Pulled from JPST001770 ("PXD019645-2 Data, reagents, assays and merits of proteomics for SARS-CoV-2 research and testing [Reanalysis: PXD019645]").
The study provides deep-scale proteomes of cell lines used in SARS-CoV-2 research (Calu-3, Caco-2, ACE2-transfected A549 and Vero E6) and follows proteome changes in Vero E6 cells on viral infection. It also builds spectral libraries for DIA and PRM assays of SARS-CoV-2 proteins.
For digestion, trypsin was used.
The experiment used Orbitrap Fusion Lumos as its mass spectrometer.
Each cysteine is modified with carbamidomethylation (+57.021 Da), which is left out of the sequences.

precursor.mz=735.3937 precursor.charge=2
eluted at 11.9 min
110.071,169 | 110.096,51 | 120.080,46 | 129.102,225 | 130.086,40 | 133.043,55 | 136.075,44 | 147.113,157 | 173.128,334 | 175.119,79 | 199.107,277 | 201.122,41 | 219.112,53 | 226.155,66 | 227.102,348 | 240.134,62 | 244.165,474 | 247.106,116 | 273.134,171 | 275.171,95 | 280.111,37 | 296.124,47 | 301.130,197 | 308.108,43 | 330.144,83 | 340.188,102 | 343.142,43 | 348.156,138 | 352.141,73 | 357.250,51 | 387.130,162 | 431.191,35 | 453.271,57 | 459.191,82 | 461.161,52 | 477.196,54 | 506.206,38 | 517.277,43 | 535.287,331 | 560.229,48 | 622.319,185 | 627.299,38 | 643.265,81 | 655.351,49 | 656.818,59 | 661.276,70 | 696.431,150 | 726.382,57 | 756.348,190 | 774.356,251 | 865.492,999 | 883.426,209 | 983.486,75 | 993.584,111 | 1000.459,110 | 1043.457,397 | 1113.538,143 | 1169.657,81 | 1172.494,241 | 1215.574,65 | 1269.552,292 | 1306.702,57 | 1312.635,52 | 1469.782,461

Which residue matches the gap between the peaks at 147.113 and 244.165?
The spacing of 97.052 matches proline (P), whose residue mass is 97.053.

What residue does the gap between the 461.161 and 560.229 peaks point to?
A residue mass of 99.068, that of valine (V), matches the observed gap of 99.068.

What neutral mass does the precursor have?
Computed: 1468.773 Da. Method: (m/z − 1.00728) × 2.

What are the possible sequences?
* HYCVTIPEILPK (99%)

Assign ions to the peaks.
244.165 is y2, 1469.782 is prec, 774.356 is b6, 129.102 is y1-H2O, 301.130 is b2, 756.348 is b6-H2O, 273.134 is a2, 110.071 is H immonium, 147.113 is y1, 696.431 is y6, 1113.538 is b9, 1000.459 is b8, 340.188 is int IPE, 643.265 is b5-H2O, 1169.657 is y10, 661.276 is b5, 226.155 is y2-H2O, 453.271 is int IPEI, 726.382 is prec-H2O 2+, 133.043 is C(cam) immonium, 461.161 is b3, 357.250 is y3, 560.229 is b4, 136.075 is Y immonium, 130.086 is y1-NH3